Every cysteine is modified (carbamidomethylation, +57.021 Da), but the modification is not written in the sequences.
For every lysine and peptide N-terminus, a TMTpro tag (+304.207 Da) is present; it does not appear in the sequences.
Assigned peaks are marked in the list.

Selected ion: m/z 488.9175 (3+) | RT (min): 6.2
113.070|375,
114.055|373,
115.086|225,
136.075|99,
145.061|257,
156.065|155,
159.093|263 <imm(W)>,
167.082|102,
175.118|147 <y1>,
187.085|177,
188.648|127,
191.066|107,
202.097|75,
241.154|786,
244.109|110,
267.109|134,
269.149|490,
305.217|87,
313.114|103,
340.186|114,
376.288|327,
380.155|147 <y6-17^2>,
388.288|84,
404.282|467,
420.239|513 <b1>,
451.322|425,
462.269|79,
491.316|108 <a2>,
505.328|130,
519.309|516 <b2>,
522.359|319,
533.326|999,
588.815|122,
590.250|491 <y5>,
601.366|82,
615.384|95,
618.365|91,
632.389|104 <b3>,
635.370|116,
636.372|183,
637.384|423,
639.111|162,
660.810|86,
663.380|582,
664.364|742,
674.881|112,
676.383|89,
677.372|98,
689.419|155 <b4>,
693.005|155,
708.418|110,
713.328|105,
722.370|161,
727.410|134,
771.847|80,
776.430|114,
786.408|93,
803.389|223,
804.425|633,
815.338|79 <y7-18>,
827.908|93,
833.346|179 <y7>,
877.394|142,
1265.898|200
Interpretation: DVLGWGENDR
Assignment confidence: secure
Lower-ranked matches: -
PTMs: only the fixed ones
Formula: C57[13C]7H98N16[15N]2O21
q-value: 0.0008
From protein: Serine/threonine-protein phosphatase PP1-gamma catalytic subunit (PPP1CC, P36873)
Residues: 212-221
Organism: Homo sapiens
Neutral mass: 1463.731 Da
Order not shown by the fragments: G6-D9

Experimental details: Taxon: Homo sapiens. Sample details: run type: fraction series; material: spinal cord tissue; extract: high-pH reversed-phase peptide fraction; fraction: 58. Protein digestion was performed with trypsin. Instrument: Orbitrap Astral; fragmentation: HCD.